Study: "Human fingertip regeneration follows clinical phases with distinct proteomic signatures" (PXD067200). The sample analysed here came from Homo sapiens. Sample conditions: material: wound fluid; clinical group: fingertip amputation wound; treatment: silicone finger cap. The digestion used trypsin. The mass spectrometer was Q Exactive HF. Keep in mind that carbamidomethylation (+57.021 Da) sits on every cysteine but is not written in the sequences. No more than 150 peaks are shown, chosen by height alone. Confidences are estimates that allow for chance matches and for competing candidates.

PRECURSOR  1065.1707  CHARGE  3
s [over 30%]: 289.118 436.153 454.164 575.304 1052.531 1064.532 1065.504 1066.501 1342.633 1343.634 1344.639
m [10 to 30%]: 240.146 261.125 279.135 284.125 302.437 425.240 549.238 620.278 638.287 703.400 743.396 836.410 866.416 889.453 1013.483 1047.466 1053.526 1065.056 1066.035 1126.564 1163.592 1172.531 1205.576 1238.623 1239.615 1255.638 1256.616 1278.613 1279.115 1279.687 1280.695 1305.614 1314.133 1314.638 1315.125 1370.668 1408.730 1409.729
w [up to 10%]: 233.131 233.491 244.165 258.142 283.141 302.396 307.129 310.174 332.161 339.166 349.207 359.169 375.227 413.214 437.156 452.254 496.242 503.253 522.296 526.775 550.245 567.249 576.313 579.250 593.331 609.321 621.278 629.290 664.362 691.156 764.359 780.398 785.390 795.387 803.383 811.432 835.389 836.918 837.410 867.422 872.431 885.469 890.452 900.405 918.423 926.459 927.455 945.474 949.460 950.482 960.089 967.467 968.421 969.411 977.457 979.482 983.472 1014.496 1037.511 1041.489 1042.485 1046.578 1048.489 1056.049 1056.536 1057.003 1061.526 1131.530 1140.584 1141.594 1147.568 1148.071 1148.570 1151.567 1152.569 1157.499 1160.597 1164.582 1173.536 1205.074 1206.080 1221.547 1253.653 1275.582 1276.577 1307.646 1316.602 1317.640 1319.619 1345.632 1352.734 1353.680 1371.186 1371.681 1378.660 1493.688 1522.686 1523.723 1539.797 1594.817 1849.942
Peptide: [Acetyl]-TYM[Oxidation]LAFDVNDEKNWGLSVYADKPETTK (leaning, 75%)
Ion assignments:
  279.135 a2
  289.118 b2-H2O
  307.129 b2
  332.161 internal-M[Oxidation]LA
  349.207 y3
  436.153 b3-H2O
  437.156 b3-H2O+i
  454.164 b3
  503.253 b4-CH4SO
  549.238 b4-H2O
  550.245 b4-H2O+i
  567.249 b4
  575.304 y5
  620.278 b5-H2O
  621.278 b5-H2O+i
  638.287 b5
  703.400 y6
  872.431 y8-NH3
  889.453 y8
  890.452 y8+i
  1052.531 y9
  1053.526 y9+i
  1147.568 y20²⁺
  1148.071 y20²⁺+i
  1148.570 y20²⁺+2i
  1205.074 y21²⁺
  1205.576 y21²⁺+i
  1206.080 y21²⁺+2i
  1238.623 y11
  1278.613 y22²⁺
  1279.115 y22²⁺+i
  1305.614 y23-NH3²⁺
  1314.133 y23²⁺
  1314.638 y23²⁺+i
  1370.668 y24²⁺
  1408.730 y13
  1409.729 y13+i
  1594.817 y14